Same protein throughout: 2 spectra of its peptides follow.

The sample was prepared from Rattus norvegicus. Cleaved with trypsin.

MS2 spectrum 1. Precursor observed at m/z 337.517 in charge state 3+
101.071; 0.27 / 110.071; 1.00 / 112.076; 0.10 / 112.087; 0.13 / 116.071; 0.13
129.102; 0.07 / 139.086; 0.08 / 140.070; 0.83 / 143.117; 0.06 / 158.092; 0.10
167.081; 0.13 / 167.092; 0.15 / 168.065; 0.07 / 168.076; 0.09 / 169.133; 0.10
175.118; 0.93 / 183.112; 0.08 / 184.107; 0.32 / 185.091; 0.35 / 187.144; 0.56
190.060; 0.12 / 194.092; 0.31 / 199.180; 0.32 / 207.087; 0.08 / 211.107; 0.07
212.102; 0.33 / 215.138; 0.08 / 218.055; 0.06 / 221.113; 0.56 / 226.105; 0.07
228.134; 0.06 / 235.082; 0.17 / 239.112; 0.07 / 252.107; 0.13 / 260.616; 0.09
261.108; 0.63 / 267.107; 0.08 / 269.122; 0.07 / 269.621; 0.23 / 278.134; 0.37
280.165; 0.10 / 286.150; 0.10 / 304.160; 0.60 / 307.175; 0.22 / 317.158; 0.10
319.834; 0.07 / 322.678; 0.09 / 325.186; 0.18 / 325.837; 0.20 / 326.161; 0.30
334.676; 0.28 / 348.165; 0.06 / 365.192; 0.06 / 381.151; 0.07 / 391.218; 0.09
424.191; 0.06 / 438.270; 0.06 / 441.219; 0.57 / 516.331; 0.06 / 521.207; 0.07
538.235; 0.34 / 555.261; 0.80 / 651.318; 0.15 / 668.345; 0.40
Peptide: QTLLNHER - high, 99%
Fragment matches: y1 = 175.118; y2 = 304.160; y3 = 441.219; y3^2 = 221.113; y4 = 555.261; y4^2 = 278.134; y5 = 668.345; y5^2 = 334.676; y6^2 = 391.218; y1-NH3 = 158.092; y2-H2O = 286.150; y3-NH3 = 424.191; y4-NH3 = 538.235; y4-NH3^2 = 269.621; y5-NH3 = 651.318; y5-NH3^2 = 326.161; b2-H2O = 212.102; b3-H2O = 325.186; b4-H2O = 438.270; a1 = 101.071; TL-CO internal = 187.144; TL internal = 215.138; LN internal = 228.134; HE-CO internal = 239.112; NH internal = 252.107; HE internal = 267.107; LNH internal = 365.192; NHE internal = 381.151; Imm-H = 110.071; Imm-R-NH3 = 112.087

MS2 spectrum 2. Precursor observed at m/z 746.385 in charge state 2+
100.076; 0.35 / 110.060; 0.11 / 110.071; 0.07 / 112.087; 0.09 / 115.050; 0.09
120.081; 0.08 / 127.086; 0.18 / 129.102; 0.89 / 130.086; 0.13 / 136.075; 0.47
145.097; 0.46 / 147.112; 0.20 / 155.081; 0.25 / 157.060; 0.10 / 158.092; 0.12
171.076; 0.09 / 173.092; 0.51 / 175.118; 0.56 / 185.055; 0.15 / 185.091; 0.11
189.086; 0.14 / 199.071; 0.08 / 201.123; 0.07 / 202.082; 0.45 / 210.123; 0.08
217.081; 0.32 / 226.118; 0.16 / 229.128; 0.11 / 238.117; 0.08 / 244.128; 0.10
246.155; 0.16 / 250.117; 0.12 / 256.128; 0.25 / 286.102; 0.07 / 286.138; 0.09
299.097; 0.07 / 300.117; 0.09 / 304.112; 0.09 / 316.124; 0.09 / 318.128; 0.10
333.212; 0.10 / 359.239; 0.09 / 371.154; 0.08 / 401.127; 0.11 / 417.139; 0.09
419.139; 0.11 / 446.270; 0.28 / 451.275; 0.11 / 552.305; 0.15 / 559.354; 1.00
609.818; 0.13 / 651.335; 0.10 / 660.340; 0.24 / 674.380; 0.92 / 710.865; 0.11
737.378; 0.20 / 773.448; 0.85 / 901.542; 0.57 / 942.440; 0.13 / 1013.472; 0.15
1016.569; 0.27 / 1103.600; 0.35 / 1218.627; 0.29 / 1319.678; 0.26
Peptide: ATTDSDKVDLSIAR - high, 99%
Fragment matches: y1 = 175.118; y2 = 246.155; y3 = 359.239; y4 = 446.270; y5 = 559.354; y6 = 674.380; y7 = 773.448; y8 = 901.542; y8^2 = 451.275; y9 = 1016.569; y10 = 1103.600; y10^2 = 552.305; y11 = 1218.627; y11^2 = 609.818; y12 = 1319.678; y12^2 = 660.340; y13^2 = 710.865; b2 = 173.092; y1-NH3 = 158.092; y2-NH3 = 229.128; y12-H2O^2 = 651.335; b2-H2O = 155.081; b3-H2O = 256.128; b4-H2O = 371.154; a2 = 145.097; parent-H2O^2 = 737.378; TD-CO internal = 189.086; TD-H2O internal = 199.071; LS internal = 201.123; TD internal = 217.081; DK internal = 244.128; TDS-H2O internal = 286.102; TTD-H2O internal = 300.117; TDS internal = 304.112; TTD internal = 318.128; TDSD internal = 419.139; Imm-R-NH3 = 112.087

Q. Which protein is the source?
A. Fibrinogen beta chain (Fgb, P14480).

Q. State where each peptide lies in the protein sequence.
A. ATTDSDKVDLSIAR (19-32), QTLLNHER (102-109).

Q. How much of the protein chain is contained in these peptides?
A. Of 479 residues, they cover 22 (5%).